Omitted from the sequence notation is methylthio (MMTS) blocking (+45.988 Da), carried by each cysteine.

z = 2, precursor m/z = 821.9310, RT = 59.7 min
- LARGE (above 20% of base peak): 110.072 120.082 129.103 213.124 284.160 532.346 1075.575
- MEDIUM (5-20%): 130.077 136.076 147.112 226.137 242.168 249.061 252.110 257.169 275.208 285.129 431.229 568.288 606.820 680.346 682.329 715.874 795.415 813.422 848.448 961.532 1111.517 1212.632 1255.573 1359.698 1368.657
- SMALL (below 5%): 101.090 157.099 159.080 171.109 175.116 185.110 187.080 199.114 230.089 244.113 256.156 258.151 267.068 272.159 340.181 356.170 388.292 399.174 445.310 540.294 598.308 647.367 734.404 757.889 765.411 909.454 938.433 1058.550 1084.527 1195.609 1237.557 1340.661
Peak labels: 147.11 = y1 +K, 275.21 = y2 +K, 388.29 = y3 +L, 445.31 = y4 +G, 532.35 = y5 +S, 647.37 = y6 +D, 734.40 = y7 +S, 848.45 = y8 +N, 961.53 = y9 +L, 1075.58 = y10 +N, 1212.63 = y11 +H, 606.82 = y11 2+, 1359.70 = y12 +F, 715.87 = y13 2+ +A, 765.41 = y14 2+ +V, 213.12 = b2 +[+42.0106]-AV, 284.16 = b3 +A, 431.23 = b4 +F, 568.29 = b5 +H, 682.33 = b6 +N, 795.42 = b7 +L, 909.45 = b8 +N, 1111.52 = b10 +SD, 1255.57 = b12 +SG, 1368.66 = b13 +L, 129.10 = y1-H2O, 1058.55 = y10-NH3, 1195.61 = y11-NH3, 598.31 = y11-NH3 2+, 1237.56 = b12-H2O, 540.29 = a5, 1340.66 = a13, 813.42 = parent-NH3 2+, 252.11 = int. HN, 356.17 = int. AFH, 110.07 = imm H, 120.08 = imm F
Possible identities:
- [+42.0106]-AVAFHNLNSDSGLKK 0.99
PTMs: acetylation on the N-terminus | Formula: C72H115N21O23 | Calculated mass: 1641.8475 Da | Error: -0.0 ppm | Intensity explained: 82% | Order taken from the database: none

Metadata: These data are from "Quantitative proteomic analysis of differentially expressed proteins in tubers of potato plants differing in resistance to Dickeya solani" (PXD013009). The sample analysed here came from Solanum tuberosum. Conditions of this sample: material: tuber tissue. Protease for the digest: trypsin. Data acquired on Q Exactive.